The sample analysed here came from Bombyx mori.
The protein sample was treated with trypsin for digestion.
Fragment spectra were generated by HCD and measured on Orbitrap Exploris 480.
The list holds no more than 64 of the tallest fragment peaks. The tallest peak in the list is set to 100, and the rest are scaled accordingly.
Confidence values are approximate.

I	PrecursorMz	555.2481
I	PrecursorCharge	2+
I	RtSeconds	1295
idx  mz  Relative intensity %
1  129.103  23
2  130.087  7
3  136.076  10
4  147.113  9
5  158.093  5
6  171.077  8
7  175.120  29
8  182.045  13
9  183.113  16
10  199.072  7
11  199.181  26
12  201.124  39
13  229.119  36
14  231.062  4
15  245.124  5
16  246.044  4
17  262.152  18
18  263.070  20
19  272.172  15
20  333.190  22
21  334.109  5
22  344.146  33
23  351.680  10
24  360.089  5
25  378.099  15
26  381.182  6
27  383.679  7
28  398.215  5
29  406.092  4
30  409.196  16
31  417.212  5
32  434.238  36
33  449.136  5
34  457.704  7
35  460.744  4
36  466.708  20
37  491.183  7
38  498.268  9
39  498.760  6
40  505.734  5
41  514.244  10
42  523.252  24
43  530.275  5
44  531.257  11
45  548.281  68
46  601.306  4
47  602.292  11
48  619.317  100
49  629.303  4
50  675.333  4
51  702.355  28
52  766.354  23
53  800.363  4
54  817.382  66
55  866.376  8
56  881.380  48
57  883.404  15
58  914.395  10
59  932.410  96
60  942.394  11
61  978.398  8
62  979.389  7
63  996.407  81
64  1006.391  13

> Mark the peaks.
* 175.120 = y1
* 262.152 = y2
* 333.190 = y3
* 434.238 = y4
* 548.281 = y5
* 619.317 = y6
* 766.354 = y7
* 383.679 = y7 2+
* 881.380 = y8
* 996.407 = y9
* 229.119 = b2
* 344.146 = b3
* 491.183 = b4
* 158.093 = y1-NH3
* 245.124 = y2-NH3
* 417.212 = y4-NH3
* 530.275 = y5-H2O
* 531.257 = y5-NH3
* 601.306 = y6-H2O
* 602.292 = y6-NH3
* 702.355 = y7-CH4SO
* 351.680 = y7-CH4SO 2+
* 817.382 = y8-CH4SO
* 932.410 = y9-CH4SO
* 978.398 = y9-H2O
* 979.389 = y9-NH3
* 201.124 = a2
* 523.252 = parent-CH4SO 2+
* 231.062 = int DD
* 263.070 = int DM[+15.9949]
* 334.109 = int DM[+15.9949]A
* 378.099 = int DDM[+15.9949]
* 449.136 = int DDM[+15.9949]A

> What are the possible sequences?
IDDM[+15.9949]ANTASR (99%)

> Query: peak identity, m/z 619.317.
m/z 619.317 = y6; the last 6 residues (ANTASR), charge 1+.